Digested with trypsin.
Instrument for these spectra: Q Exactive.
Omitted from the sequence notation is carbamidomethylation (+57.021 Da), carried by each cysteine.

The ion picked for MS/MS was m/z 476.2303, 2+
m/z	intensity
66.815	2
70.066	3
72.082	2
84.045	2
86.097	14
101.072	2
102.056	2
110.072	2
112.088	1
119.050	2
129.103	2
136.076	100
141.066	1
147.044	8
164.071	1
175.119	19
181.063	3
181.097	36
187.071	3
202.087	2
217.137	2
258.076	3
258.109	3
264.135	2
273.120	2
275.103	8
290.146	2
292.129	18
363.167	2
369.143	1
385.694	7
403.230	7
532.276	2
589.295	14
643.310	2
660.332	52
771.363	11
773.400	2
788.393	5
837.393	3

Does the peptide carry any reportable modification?
No modifications to list.

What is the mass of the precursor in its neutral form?
Applying (m/z − 1.00728) × 2 yields 950.446 Da.

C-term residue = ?
Arginine, written R.

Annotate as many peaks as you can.
y1 at 175.119, y2 at 290.146, y3 at 403.230, y4 at 532.276, y5 at 589.295, y6 at 660.332, y7 at 788.393, b2 at 292.129, b3 at 363.167, y2-NH3 at 273.120, y6-NH3 at 643.310, y7-NH3 at 771.363, y7-H2O^2 at 385.694, b2-NH3 at 275.103, a2 at 264.135, int. GE at 187.071, int. AGE at 258.109, immonium E-H2O at 84.045, immonium L/I at 86.097, immonium Q at 101.072, immonium E at 102.056, immonium R-NH3 at 112.088, immonium Y at 136.076

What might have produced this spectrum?
YQAGELDR [0.99]

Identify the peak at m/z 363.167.
The peak at m/z 363.167 is b3: the first 3 residues (YQA), charge 1+.

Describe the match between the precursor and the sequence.
A theoretical m/z of 476.2302 puts the error at +0.3 ppm.

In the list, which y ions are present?
y1, y2, y3, y4, y5, y6 and y7.

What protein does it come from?
Extracellular solute-binding protein, family 5 (Pden_1328, A1B1N9), residues 257 to 264 (shared; other genes: 1).